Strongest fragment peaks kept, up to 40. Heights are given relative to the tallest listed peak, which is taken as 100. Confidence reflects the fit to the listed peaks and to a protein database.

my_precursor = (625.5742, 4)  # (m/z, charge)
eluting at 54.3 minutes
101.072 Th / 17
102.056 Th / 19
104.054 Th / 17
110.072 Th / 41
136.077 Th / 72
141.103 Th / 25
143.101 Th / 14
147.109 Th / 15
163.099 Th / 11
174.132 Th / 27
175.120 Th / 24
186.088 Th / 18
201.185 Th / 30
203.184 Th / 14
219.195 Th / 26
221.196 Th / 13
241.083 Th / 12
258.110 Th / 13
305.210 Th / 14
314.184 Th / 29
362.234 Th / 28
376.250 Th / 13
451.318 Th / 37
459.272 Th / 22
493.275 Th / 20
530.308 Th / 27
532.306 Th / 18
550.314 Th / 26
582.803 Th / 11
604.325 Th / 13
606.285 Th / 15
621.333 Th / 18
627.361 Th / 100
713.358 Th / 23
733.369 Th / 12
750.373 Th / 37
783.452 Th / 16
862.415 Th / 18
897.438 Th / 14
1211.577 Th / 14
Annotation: y1 at 175.120, y4 at 459.272, y5 at 530.308, y6 at 627.361, y6++ at 314.184, y8 at 783.452, b1 at 362.234, b2 at 493.275, b3 at 621.333, b4 at 750.373, b5 at 897.438, b8 at 1211.577, internal GQ at 186.088, internal QE at 258.110, immonium Q at 101.072, immonium E at 102.056, immonium M at 104.054, immonium Y at 136.077
First choice: (+304.21)-GMQEFGQEYAASLGVPAGQVR (0.90)
PTMs: an iTRAQ 8-plex tag on the N-terminus; Elemental formula: C102[13C]7H171N30[15N]O34S; Calculated mass: 2498.2531 Da; Matched intensity: 54%; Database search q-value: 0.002; Residues whose order the peaks leave open: G6-E8, Y9-L13, G14-V15, G18-V20

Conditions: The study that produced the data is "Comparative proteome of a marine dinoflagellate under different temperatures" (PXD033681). The sample derives from Prorocentrum donghaiense. Experimental condition: material: cells; medium: K medium in filtered seawater (30 psu); itraq mix: 19, 22, 25 and 28 °C, two biological replicates each. Proteins were digested with trypsin. Precursors were fragmented using HCD; instrument: Q Exactive.